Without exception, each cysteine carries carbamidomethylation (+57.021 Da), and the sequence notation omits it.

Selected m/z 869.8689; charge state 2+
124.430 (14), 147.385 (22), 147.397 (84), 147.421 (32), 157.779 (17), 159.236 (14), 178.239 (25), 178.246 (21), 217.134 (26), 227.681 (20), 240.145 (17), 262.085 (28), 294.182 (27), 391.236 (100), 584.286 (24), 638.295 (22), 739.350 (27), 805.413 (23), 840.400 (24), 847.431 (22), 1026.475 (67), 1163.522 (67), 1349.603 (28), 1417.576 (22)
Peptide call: TCQGEHWTTSCPFK
Chance of being right: 99%
Other contenders: none found
Mods: only the fixed ones
Precursor mass error: -0.4 ppm
Share of listed intensity explained: 50%
Backbone bonds with an ion: 9 of 13
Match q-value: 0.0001
From protein: Eukaryotic translation initiation factor 3 subunit G (LOC113494963, A0A7E5VLY5)
Protein positions: 132-145
Protein's organism: Trichoplusia ni
Observed mass: 1737.723 Da
Ion assignments:
262.085  b2
294.182  y2
391.236  y3
638.295  y5
739.350  y6
840.400  y7
1026.475  y8
1163.522  y9
1349.603  y11

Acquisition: Species listed for the study: Spodoptera frugiperda and Trichoplusia ni. The sample: strain: High Five; material: cells; extract: tryptic peptides, high pH reversed-phase prefractionated; method: MaxQuant Andromeda peak list, HCD FTMS. The peptides come from proteins digested with trypsin. Multiply charged fragments may be listed at their singly charged m/z, since the data were charge-deconvoluted.